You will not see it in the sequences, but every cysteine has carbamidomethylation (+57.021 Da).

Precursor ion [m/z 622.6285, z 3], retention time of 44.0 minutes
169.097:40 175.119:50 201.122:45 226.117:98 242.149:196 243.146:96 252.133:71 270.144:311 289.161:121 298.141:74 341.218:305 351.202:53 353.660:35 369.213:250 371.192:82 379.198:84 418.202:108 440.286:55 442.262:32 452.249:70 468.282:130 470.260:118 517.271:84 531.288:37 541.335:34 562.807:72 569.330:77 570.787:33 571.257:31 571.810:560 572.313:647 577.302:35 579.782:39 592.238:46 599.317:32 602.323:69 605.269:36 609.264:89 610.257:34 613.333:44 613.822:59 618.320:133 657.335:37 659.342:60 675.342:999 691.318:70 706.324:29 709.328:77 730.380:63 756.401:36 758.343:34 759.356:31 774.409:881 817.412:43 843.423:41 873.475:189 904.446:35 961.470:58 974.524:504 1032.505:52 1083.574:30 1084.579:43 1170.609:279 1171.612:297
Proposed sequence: QHEDVPQAGSSQALENR 90%
Modified residues: none | Formula: C75H120N26O30 | Calculated mass: 1864.8664 Da | Mass error: -1.4 ppm | Matched intensity: 10% | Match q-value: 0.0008 | Observed mass: 1864.864 Da | Residues whose order the peaks leave open: Q1-V5
Peak identities: 175.12 is y1; 289.16 is y2; 418.20 is y3; 531.29 is y4; 602.32 is y5; 730.38 is y6; 817.41 is y7; 904.45 is y8; 961.47 is y9; 1032.51 is y10; 609.26 is b5; 706.32 is b6; 353.66 is b6++; 592.24 is b5-NH3

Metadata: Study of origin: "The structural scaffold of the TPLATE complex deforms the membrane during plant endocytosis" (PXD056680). Species: Arabidopsis thaliana. The digesting enzyme was trypsin.